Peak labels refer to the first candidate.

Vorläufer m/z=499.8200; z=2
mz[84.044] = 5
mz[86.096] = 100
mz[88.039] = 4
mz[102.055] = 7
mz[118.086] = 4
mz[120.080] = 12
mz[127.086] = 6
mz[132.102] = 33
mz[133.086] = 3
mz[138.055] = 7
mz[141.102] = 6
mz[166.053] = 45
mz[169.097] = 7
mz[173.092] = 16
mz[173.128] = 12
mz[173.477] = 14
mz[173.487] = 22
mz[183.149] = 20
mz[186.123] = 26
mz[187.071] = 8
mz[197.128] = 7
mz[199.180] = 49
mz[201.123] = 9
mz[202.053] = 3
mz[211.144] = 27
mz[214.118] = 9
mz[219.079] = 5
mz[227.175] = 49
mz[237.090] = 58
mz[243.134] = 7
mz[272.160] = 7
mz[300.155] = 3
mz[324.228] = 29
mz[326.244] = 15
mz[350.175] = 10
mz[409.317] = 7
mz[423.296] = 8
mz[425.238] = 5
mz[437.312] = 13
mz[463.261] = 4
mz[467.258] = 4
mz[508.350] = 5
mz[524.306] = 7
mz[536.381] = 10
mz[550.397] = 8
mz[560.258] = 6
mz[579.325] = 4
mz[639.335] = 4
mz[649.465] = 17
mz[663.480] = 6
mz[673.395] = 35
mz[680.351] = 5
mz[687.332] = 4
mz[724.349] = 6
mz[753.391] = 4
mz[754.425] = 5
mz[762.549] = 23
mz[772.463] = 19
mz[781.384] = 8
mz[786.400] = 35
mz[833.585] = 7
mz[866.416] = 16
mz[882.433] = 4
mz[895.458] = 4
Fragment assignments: 86.096 L/I immonium, 237.090 y2, 227.175 b2, 199.180 a2, 166.053 y1, 673.395 y6, 324.228 PIL internal, 211.144 PI internal, 762.549 b7, 183.149 PI-CO internal, 772.463 y7, 649.465 b6, 173.092 y2-CH4SO, 326.244 b3, 437.312 PILI internal, 350.175 y3, 536.381 b5, 423.296 b4, 102.055 y1-CH4SO, 833.585 b8, 197.128 VP internal, 508.350 PILIA internal, 219.079 y2-H2O, 463.261 y4
What it could be:
* LIVPILIAM[Oxidation] [99%]
Molecular formula: C48H87N9O11S | Calculated monoisotopic mass: 997.6246 Da | Mass error: +0.9 ppm | Explained intensity: 63% | Bonds covered: 7 of 8 | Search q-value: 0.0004 | Protein: NADH-ubiquinone oxidoreductase chain 1 (MT-ND1, P03886) | Location: 9-17

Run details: Taxon: Homo sapiens. Conditions of this sample: run type: fraction series; strain: SK-N-MC expressing HLA-A*02:01; material: cells; health: Ewing sarcoma; treatment: interferon gamma; dose: 100 IU/mL; time: 24 h; extract: HLA class I peptides (bb7.2 immunoprecipitation); fraction: 7. Proteolytic digestion was not part of the sample preparation. MS2 spectra: HCD, acquired on Orbitrap Fusion.